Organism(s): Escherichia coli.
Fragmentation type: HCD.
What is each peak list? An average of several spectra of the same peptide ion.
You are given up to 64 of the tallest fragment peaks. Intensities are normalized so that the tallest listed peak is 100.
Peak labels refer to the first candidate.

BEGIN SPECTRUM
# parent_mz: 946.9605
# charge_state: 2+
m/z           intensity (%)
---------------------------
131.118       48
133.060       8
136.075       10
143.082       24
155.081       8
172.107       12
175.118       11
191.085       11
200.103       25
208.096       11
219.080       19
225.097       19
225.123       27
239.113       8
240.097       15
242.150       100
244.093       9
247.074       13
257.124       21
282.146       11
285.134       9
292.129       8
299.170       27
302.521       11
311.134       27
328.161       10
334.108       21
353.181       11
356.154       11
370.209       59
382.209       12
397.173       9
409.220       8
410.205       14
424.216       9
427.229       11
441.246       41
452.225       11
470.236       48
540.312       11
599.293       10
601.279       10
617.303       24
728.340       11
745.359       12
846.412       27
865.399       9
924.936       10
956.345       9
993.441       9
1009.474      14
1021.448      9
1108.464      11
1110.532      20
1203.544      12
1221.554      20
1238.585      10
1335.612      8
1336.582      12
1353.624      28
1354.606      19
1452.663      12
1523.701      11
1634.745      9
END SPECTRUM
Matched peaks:
- y1, 133.060
- y4, 470.236
- y5, 617.303
- y6, 745.359
- y7, 846.412
- y8, 1009.474
- y9, 1110.532
- y10, 1238.585
- y11, 1353.624
- y12, 1452.663
- y13, 1523.701
- b2, 242.150
- b3, 370.209
- b4, 441.246
- b5, 540.312
- y4-H2O, 452.225
- y5-H2O, 599.293
- y6-NH3, 728.340
- y10-NH3, 1221.554
- y11-H2O, 1335.612
- y11-NH3, 1336.582
- y14-NH3, 1634.745
- b2-NH3, 225.123
- b3-NH3, 353.181
- b4-NH3, 424.216
- internal QA-CO, 172.107
- internal QA, 200.103
- internal HS, 225.097
- internal DQ, 244.093
- internal QQ, 257.124
- internal FH, 285.134
- internal QAV, 299.170
- internal QQA, 328.161
- internal QQAV, 427.229
- Y immonium, 136.075
- y11 isotope, 1354.606
Candidates, best first:
1. LQQAVDQTYTQFHSLN (prob. 0.99)
Modified residues: none
Chemical formula: C83H125N23O28
Calculated mass: 1891.9064 Da
Bonds covered: 12 of 15
Residues the ladder does not order: L1-Q2, H13-L15